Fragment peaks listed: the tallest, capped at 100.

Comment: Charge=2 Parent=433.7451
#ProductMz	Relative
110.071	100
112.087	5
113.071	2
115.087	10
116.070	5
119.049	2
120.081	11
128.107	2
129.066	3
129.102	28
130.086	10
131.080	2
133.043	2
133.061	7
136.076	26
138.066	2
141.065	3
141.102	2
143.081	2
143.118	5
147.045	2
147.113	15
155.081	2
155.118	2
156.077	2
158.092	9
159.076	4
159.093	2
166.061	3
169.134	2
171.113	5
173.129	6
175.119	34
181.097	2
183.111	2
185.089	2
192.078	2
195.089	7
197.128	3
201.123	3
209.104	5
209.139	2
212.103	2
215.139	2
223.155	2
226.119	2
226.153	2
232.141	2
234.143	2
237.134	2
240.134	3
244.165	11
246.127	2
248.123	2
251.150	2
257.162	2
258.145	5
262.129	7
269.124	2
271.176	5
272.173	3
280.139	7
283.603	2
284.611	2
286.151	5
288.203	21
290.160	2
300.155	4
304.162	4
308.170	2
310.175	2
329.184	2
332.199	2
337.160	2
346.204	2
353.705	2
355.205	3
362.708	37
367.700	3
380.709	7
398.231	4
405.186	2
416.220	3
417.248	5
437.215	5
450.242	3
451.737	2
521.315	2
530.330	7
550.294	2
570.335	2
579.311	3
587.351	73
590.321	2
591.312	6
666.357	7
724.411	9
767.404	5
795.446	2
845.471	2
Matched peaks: y1 = 175.12; y2 = 288.20; y3 = 417.25; y4 = 530.33; y5 = 587.35; y6 = 724.41; y6 2+ = 362.71; y7 = 795.45; y7 2+ = 398.23; b2 = 143.08; b3 = 280.14; b4 = 337.16; b5 = 450.24; y1-NH3 = 158.09; y2-NH3 = 271.18; y6-H2O 2+ = 353.71; b3-H2O = 262.13; a2 = 115.09; int. GL-CO = 143.12; int. GL = 171.11; int. HG = 195.09; int. AH = 209.10; int. GLE = 300.16; int. HGL = 308.17; int. HGLE = 437.22; imm H = 110.07; imm R-NH3 = 112.09
Rank 1: AAHGLELR - high
PTMs: none
Matched intensity: 57%
Backbone bonds with an ion: 7 of 7
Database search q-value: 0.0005
Residues the ladder does not order: none

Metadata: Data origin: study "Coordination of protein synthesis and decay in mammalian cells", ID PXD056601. Material from Mus musculus was analysed. The study asks how changes in global protein synthesis rates alter protein degradation and dilution rates in mammalian cells. It combines live-cell imaging and modelling with label-free proteomics of mouse fibroblasts (NIH/3T3) and mouse embryonic stem cells (CGR8) treated with cycloheximide or DMSO vehicle. FASP digestion (TCEP reduction, iodoacetamide alkylation, trypsin/LysC), C18 StageTip desalting; nanoLC on 50 cm C18 column, 150 min gradient, Orbitrap Exploris 480, data-dependent HCD acquisition, label-free quantification. Protease used: trypsin. Spectra were recorded on Orbitrap Exploris 480 using HCD fragmentation.